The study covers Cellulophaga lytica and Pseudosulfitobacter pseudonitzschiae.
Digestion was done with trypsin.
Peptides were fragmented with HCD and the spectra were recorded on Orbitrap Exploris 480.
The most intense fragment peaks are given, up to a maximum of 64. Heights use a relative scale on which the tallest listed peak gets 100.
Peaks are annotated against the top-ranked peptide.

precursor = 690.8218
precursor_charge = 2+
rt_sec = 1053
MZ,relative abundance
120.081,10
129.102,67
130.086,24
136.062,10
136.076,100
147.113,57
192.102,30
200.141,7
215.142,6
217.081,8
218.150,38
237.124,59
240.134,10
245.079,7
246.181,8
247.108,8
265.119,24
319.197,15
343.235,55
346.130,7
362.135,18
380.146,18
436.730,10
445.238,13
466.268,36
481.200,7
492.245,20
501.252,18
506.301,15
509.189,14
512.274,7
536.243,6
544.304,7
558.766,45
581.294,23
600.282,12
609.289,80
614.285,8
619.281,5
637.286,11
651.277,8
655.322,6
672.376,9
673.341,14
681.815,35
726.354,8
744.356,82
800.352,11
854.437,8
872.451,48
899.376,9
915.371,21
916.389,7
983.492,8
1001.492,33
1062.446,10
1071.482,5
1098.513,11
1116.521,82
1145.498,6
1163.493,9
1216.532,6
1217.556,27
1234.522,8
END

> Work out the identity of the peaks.
- 147.113: y1
- 218.150: y2
- 319.197: y3
- 466.268: y4
- 581.294: y5
- 744.356: y6
- 872.451: y7
- 436.730: y7++
- 1001.492: y8
- 501.252: y8++
- 1116.521: y9
- 558.766: y9++
- 1217.556: y10
- 609.289: y10++
- 265.119: b2
- 380.146: b3
- 509.189: b4
- 637.286: b5
- 800.352: b6
- 915.371: b7
- 1062.446: b8
- 1163.493: b9
- 1234.522: b10
- 129.102: y1-H2O
- 130.086: y1-NH3
- 200.141: y2-H2O
- 726.354: y6-H2O
- 854.437: y7-H2O
- 983.492: y8-H2O
- 492.245: y8-H2O++
- 1098.513: y9-H2O
- 600.282: y10-H2O++
- 247.108: b2-H2O
- 362.135: b3-H2O
- 237.124: a2
- 681.815: precursor-H2O++
- 217.081: int TD
- 245.079: int DE
- 120.081: immonium F
- 136.076: immonium Y

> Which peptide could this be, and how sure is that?
#1 YTDEKYDFTAK [confident]